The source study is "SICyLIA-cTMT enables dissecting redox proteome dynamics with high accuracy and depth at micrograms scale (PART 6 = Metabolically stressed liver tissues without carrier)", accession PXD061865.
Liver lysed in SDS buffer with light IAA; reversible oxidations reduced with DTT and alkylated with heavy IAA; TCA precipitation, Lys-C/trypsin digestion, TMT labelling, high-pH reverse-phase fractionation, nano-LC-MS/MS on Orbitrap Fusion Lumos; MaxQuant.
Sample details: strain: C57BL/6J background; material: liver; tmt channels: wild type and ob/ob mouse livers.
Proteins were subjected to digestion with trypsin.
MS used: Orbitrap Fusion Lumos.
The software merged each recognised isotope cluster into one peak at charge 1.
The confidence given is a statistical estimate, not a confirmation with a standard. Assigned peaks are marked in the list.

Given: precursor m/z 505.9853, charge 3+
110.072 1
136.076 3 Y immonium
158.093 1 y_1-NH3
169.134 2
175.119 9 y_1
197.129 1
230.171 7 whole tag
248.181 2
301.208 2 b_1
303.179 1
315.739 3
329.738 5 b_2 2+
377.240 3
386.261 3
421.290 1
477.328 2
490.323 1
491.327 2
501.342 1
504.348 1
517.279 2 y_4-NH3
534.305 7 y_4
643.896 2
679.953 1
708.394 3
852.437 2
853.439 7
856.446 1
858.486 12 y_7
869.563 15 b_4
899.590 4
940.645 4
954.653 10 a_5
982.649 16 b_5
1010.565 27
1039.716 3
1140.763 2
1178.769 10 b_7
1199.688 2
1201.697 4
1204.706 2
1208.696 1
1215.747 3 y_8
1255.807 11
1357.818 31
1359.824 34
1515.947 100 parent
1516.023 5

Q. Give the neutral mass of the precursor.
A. First m/z − 1.00728, then × 3: 1514.934 Da.

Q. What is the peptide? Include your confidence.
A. [TMT6plex]-AK[TMT6plex]PNIPVYR [99%]

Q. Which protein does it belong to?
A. N-acetylgalactosamine-6-sulfatase (Galns, Q571E4), residues 171 to 179.